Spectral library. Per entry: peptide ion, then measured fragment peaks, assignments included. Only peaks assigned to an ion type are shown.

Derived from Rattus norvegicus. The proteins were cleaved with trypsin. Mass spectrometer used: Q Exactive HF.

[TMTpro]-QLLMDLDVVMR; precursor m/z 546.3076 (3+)
-----
158.093	7 = y1-NH3+
175.119	27 = y1+
289.133	8 = y2-NH3+
305.215	16 = cleaved tag
344.145	6 = int DLD
405.226	10 = y3+
405.278	9 = a1+
433.273	100 = b1+
504.295	32 = y4+
518.363	9 = a2+
619.324	13 = y5+
631.448	4 = a3+
659.442	44 = b3+
732.408	7 = y6+
847.433	8 = y7+
905.505	5 = b5+
-----
Reliability: 0.99